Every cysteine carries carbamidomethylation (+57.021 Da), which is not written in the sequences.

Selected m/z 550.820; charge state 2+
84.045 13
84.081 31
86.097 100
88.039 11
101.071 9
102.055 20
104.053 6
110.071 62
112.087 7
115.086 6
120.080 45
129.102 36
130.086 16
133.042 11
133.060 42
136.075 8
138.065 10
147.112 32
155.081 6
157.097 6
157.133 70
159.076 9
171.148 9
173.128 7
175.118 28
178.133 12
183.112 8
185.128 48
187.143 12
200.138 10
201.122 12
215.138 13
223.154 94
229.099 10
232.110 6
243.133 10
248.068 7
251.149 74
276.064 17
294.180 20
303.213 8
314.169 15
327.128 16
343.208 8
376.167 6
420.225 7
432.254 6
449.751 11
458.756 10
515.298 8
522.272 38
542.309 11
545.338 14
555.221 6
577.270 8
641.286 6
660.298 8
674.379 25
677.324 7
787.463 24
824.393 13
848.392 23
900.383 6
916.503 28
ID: ALELELERK
Probability correct: 99%
Elemental formula: C48H85N13O16
Monoisotopic mass: 1099.6237 Da
Share of listed intensity explained: 42%
Bonds covered: 8 of 8
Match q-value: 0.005
Protein match: Moesin a (MSN, A0A671WQX7)
Marked peaks: imm L/I 86.10, a2 157.13, b2 185.13, y1-18 129.10, y1 147.11, imm K-17 84.08, y7 916.50, y5 674.38, y6 787.46, imm E 102.06, y1-17 130.09, b3 314.17, y4 545.34, imm E-18 84.05, p-17^2 542.31, y7-18^2 449.75, y7^2 458.76, y2 303.21, y8^2 515.30, imm R-17 112.09, y3 432.25

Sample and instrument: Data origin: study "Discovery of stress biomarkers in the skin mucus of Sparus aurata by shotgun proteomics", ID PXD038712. The sample was taken from Sparus aurata. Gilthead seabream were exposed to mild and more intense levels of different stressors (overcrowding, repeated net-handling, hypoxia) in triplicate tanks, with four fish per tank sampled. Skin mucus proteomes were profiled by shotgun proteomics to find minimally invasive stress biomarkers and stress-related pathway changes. The sample: material: skin mucus; treatment: hypoxia. Protein cleavage by trypsin. Run on Q Exactive.